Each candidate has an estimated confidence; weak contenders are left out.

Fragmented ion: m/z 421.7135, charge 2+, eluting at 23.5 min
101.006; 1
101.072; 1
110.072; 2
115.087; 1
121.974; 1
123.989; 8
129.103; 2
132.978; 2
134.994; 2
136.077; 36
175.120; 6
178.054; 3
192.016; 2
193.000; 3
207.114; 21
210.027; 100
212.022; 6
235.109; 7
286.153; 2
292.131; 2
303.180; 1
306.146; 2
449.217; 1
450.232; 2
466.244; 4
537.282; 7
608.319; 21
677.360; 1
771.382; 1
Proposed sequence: AYAAYQR
How sure: 99%
Modified residues: none
Calculated monoisotopic mass: 841.4083 Da
Intensity explained: 45%
Protein's organism: Candida albicans
Precursor neutral mass: 841.412 Da
Ion assignments:
101.006; 1 <?>
101.072; 1 <Q immonium>
110.072; 2 <?>
115.087; 1 <?>
121.974; 1 <?>
123.989; 8 <?>
129.103; 2 <?>
132.978; 2 <?>
134.994; 2 <?>
136.077; 36 <Y immonium>
175.120; 6 <y1>
178.054; 3 <?>
192.016; 2 <?>
193.000; 3 <?>
207.114; 21 <a2>
210.027; 100 <?>
212.022; 6 <?>
235.109; 7 <b2>
286.153; 2 <y2-NH3>
292.131; 2 <internal YQ>
303.180; 1 <y2>
306.146; 2 <b3>
449.217; 1 <y3-NH3>
450.232; 2 <?>
466.244; 4 <y3>
537.282; 7 <y4>
608.319; 21 <y5>
677.360; 1 <?>
771.382; 1 <y6>

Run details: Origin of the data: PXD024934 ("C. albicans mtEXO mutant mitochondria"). Source organism: Candida albicans. Sample conditions: material: isolated mitochondria; extract: FASP trypsin digest. The digest was prepared with trypsin. MS instrument: LTQ Orbitrap Elite | fragmentation: HCD.